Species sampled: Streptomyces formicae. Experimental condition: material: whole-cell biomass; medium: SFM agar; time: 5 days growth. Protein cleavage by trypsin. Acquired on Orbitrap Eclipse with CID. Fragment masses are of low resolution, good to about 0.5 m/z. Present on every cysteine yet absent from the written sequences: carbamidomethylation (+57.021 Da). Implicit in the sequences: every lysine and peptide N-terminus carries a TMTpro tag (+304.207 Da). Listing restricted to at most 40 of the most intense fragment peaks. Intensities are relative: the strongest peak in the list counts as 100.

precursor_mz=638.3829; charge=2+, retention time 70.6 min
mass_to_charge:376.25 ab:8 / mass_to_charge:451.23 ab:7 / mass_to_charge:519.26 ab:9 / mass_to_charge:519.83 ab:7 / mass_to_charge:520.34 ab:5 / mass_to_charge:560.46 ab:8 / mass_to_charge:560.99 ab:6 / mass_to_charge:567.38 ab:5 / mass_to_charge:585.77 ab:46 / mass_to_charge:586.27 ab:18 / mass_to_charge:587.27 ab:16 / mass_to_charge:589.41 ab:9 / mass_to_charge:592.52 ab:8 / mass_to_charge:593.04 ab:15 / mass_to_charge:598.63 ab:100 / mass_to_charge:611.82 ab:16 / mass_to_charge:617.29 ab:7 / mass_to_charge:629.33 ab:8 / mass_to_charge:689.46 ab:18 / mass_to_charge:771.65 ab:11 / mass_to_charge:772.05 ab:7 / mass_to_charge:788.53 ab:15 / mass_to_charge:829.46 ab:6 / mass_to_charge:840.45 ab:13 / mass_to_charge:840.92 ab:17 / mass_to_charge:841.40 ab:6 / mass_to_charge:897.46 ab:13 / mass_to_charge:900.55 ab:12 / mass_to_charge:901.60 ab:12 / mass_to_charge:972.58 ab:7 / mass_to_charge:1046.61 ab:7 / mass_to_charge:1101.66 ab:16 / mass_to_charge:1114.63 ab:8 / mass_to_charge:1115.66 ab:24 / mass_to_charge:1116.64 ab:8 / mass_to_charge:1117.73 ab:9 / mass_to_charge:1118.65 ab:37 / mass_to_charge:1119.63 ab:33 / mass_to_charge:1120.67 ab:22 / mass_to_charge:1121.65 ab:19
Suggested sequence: AALEVIAER (confident, 99%)
Modifications: only the fixed ones
Explained intensity: 18%
Backbone bonds with an ion: 8 of 8
Observed mass: 1274.751 Da
Stretches of unproven order: none
Assigned peaks: 829.46 = y7; 900.55 = y8; 376.25 = b1; 560.46 = b3; 689.46 = b4; 788.53 = b5; 901.60 = b6; 972.58 = b7; 1101.66 = b8; 629.33 = parent-H2O 2+